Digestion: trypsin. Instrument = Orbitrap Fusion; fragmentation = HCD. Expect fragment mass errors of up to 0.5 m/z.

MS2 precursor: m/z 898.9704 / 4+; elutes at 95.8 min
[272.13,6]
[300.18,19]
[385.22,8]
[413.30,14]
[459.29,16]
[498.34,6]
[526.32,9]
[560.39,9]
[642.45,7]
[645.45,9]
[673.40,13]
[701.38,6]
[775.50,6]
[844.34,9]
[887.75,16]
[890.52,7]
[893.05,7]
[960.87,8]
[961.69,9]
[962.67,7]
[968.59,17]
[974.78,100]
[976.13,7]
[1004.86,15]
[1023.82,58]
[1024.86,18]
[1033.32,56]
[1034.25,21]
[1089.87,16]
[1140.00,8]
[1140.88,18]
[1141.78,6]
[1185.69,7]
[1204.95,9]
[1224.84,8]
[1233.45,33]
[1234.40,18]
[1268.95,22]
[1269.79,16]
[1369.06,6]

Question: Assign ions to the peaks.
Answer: 459.29 -> y4, 775.50 -> y7, 890.52 -> y8, 887.75 -> y17 2+, 960.87 -> y18 2+, 1004.86 -> y19 2+, 1033.32 -> y20 2+, 1089.87 -> y21 2+, 1140.00 -> y22 2+, 1204.95 -> y23 2+, 1233.45 -> y24 2+, 1268.95 -> y25 2+, 1369.06 -> y27 2+, 300.18 -> b3, 413.30 -> b4, 526.32 -> b5, 673.40 -> b6, 1185.69 -> b12, 272.13 -> a3, 498.34 -> a5, 645.45 -> a6

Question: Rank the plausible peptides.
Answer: LGELLFPSSLAGETLGSFSGLRVGQADDSTKPTNK
ID confidence: firm, 99%
Alternatives: none

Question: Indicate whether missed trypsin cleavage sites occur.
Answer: The chain stayed uncut after R22, which makes 1.

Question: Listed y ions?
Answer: y4, y7, y8, y17, y18, y19, y20, y21, y22, y23, y24, y25 and y27.

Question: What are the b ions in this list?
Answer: b3, b4, b5, b6 and b12.

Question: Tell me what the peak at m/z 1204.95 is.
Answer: The signal at m/z 1204.95 corresponds to y23 2+, namely the last 23 residues (ETLGSFSGLRVGQADDSTKPTNK), charge 2+.